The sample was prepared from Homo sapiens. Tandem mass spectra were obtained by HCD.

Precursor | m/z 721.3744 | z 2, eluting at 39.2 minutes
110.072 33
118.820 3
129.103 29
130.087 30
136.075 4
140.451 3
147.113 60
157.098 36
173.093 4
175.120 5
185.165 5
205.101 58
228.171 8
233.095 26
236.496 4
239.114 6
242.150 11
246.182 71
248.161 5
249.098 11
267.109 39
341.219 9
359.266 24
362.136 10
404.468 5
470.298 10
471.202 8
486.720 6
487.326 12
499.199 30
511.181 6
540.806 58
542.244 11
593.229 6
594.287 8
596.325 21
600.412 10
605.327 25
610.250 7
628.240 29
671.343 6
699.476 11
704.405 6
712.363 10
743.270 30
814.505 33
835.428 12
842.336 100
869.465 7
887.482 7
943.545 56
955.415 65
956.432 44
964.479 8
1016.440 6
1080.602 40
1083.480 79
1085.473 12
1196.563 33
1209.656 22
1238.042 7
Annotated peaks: [(147.11, "y_1"), (246.18, "y_2"), (359.27, "y_3"), (487.33, "y_4"), (600.41, "y_5"), (699.48, "y_6"), (814.51, "y_7"), (943.55, "y_8"), (1080.60, "y_9"), (540.81, "y_9^2"), (1209.66, "y_10"), (605.33, "y_10^2"), (233.10, "b_2"), (362.14, "b_3"), (499.20, "b_4"), (628.24, "b_5"), (743.27, "b_6"), (842.34, "b_7"), (955.42, "b_8"), (1083.48, "b_9"), (542.24, "b_9^2"), (1196.56, "b_10"), (129.10, "y_1-H2O"), (130.09, "y_1-NH3"), (228.17, "y_2-H2O"), (470.30, "y_4-NH3"), (596.33, "y_10-H2O^2"), (205.10, "a_2"), (471.20, "a_4"), (712.36, "precursor-H2O^2"), (239.11, "int. EH-CO"), (242.15, "int. IQ"), (249.10, "int. EH-H2O"), (267.11, "int. EH"), (341.22, "int. VIQ"), (511.18, "int. EHED"), (110.07, "immonium H")]
Likeliest peptide: TMEHEDVIQIVK
Confidence: near certain, 99%
Calculated mass: 1440.7283 Da; Explained intensity: 84%; Backbone bonds with an ion: 10 of 11; From protein: Developmentally-regulated GTP-binding protein 2 (DRG2, P55039); Residues: 352-363